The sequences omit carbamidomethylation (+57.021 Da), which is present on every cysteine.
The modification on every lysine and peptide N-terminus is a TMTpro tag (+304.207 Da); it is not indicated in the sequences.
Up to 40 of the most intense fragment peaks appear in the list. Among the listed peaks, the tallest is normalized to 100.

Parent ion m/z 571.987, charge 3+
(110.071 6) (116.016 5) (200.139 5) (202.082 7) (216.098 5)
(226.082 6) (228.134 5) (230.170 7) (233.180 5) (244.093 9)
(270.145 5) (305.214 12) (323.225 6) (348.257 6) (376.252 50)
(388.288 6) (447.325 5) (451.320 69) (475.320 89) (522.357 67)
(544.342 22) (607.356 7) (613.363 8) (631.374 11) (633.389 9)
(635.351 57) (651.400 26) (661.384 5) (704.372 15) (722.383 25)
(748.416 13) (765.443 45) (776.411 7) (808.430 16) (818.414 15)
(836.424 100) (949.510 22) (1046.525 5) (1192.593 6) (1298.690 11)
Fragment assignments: 451.320: y1 +K | 522.357: y2 +A | 651.400: y3 +E | 765.443: y4 +N | 376.252: b1 +A | 475.320: b2 +V | 635.351: b3 +C | 722.383: b4 +S | 836.424: b5 +N | 949.510: b6 +I | 1192.593: b8 +NE | 633.389: y3-H2O | 748.416: y4-NH3 | 704.372: b4-H2O | 818.414: b5-H2O | 1046.525: b7-NH3 | 348.257: a1 | 447.325: a2 | 607.356: a3 | 808.430: a5 | 200.139: int NI-CO | 202.082: int SN | 216.098: int NE-CO | 226.082: int NE-H2O | 228.134: int NI | 244.093: int NE | 305.214: tag ion
Matches:
1. AVCSNINEAK (prob. 0.99)
Mods: only the fixed ones | Elemental formula: C60[13C]14H126N16[15N]4O23S | Theoretical neutral mass: 1712.9377 Da | Intensity explained: 87% | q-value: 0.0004 | Protein match: Phosphatidylinositol-3,4,5-trisphosphate-dependent Rac exchange factor 2 (Prex2, A0ABK0L6V7) | Taxon: Rattus norvegicus | Neutral mass: 1712.939 Da | Residues whose order the peaks leave open: none

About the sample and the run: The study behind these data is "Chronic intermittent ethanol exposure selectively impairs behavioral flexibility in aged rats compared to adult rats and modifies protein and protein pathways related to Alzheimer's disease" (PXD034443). Taxonomy: Rattus norvegicus. Sample details: material: hippocampus; time: aged (70 weeks old at start); tmt mix: ethanol gavage and water gavage rats; fraction: 2. Proteins were subjected to digestion with trypsin. Tandem mass spectra were obtained on Q Exactive HF.